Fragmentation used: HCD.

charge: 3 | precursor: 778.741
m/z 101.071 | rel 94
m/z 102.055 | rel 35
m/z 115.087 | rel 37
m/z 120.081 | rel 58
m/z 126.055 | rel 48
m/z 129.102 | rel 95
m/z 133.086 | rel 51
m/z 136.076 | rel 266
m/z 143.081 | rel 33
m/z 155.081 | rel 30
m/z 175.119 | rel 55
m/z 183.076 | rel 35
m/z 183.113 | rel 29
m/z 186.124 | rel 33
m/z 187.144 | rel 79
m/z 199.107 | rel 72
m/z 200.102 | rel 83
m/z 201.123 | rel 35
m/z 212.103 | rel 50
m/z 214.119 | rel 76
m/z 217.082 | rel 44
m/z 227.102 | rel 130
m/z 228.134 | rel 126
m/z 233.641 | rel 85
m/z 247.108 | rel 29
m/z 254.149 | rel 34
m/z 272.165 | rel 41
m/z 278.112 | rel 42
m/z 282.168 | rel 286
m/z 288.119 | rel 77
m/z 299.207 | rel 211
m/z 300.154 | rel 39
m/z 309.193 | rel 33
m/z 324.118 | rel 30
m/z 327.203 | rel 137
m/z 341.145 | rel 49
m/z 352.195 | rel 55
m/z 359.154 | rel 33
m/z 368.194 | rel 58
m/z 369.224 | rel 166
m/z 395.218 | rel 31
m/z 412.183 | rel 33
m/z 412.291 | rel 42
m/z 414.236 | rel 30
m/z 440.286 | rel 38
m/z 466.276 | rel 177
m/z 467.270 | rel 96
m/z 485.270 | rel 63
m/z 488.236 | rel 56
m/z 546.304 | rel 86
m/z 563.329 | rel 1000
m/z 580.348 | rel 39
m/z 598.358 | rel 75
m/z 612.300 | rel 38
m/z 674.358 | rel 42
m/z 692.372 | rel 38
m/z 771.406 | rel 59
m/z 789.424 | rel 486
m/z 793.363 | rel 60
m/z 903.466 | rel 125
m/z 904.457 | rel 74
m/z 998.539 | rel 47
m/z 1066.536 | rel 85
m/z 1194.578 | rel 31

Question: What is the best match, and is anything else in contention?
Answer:
#1 LGGVISAISEAAAQYNPEPPPPR - almost certain, 99%

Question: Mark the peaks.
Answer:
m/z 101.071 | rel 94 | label imm. Q
m/z 102.055 | rel 35 | label imm. E
m/z 115.087 | rel 37 | label internal AA-28
m/z 120.081 | rel 58 | label unknown
m/z 126.055 | rel 48 | label unknown
m/z 129.102 | rel 95 | label unknown
m/z 133.086 | rel 51 | label unknown
m/z 136.076 | rel 266 | label imm. Y
m/z 143.081 | rel 33 | label internal AA
m/z 155.081 | rel 30 | label unknown
m/z 175.119 | rel 55 | label y1
m/z 183.076 | rel 35 | label unknown
m/z 183.113 | rel 29 | label internal IS-18
m/z 186.124 | rel 33 | label unknown
m/z 187.144 | rel 79 | label unknown
m/z 199.107 | rel 72 | label internal PE-28
m/z 200.102 | rel 83 | label internal AQ
m/z 201.123 | rel 35 | label internal IS
m/z 212.103 | rel 50 | label internal NP
m/z 214.119 | rel 76 | label internal GGV
m/z 217.082 | rel 44 | label internal SE
m/z 227.102 | rel 130 | label internal PE
m/z 228.134 | rel 126 | label b3
m/z 233.641 | rel 85 | label y4^2+
m/z 247.108 | rel 29 | label unknown
m/z 254.149 | rel 34 | label unknown
m/z 272.165 | rel 41 | label unknown
m/z 278.112 | rel 42 | label internal YN
m/z 282.168 | rel 286 | label y5^2+
m/z 288.119 | rel 77 | label internal SEA
m/z 299.207 | rel 211 | label a4
m/z 300.154 | rel 39 | label unknown
m/z 309.193 | rel 33 | label b4-18
m/z 324.118 | rel 30 | label unknown
m/z 327.203 | rel 137 | label b4
m/z 341.145 | rel 49 | label internal NPE
m/z 352.195 | rel 55 | label y3-17
m/z 359.154 | rel 33 | label internal SEAA
m/z 368.194 | rel 58 | label unknown
m/z 369.224 | rel 166 | label y3
m/z 395.218 | rel 31 | label y7^2+
m/z 412.183 | rel 33 | label unknown
m/z 412.291 | rel 42 | label a5
m/z 414.236 | rel 30 | label unknown
m/z 440.286 | rel 38 | label b5
m/z 466.276 | rel 177 | label y4
m/z 467.270 | rel 96 | label unknown
m/z 485.270 | rel 63 | label unknown
m/z 488.236 | rel 56 | label unknown
m/z 546.304 | rel 86 | label y5-17
m/z 563.329 | rel 1000 | label y5
m/z 580.348 | rel 39 | label b7-18
m/z 598.358 | rel 75 | label b7
m/z 612.300 | rel 38 | label unknown
m/z 674.358 | rel 42 | label y6-18
m/z 692.372 | rel 38 | label y6
m/z 771.406 | rel 59 | label y7-18
m/z 789.424 | rel 486 | label y7
m/z 793.363 | rel 60 | label unknown
m/z 903.466 | rel 125 | label y8
m/z 904.457 | rel 74 | label y17^2+
m/z 998.539 | rel 47 | label unknown
m/z 1066.536 | rel 85 | label y9
m/z 1194.578 | rel 31 | label y10

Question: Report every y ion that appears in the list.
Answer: y1, y3, y4, y5, y6, y7, y8, y9, y10 and y17.

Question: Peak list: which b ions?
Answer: b3, b4, b5 and b7.